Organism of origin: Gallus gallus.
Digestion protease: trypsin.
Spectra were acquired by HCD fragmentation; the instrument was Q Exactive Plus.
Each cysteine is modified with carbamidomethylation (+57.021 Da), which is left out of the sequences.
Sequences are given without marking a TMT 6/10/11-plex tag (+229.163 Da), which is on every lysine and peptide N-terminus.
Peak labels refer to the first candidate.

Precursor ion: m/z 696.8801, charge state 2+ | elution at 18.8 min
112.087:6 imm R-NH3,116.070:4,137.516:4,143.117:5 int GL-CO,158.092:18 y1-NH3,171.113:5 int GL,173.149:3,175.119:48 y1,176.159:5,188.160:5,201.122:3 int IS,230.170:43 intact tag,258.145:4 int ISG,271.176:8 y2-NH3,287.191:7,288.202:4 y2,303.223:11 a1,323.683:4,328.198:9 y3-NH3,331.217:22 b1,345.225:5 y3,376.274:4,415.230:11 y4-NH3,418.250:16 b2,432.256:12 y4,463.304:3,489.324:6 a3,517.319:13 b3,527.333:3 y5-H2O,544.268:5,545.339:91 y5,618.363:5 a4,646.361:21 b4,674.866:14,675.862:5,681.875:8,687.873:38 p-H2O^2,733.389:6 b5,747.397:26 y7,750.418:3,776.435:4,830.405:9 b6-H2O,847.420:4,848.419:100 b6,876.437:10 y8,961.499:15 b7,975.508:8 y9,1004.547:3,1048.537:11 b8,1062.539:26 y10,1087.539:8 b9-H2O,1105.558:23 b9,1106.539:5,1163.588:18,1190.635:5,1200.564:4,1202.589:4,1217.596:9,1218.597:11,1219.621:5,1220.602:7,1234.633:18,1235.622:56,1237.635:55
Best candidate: TSVESDISGLR
Assignment confidence: 0.99
Runners-up: none in contention
Mods: only the fixed ones
Precursor mass error: -0.2 ppm
Explained intensity: 70%
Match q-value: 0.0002
From protein: Keratin 18 (KRT18, A0A8V1A2T7)
Protein positions: 177-187
Precursor neutral mass: 1391.746 Da
Residues the ladder does not order: none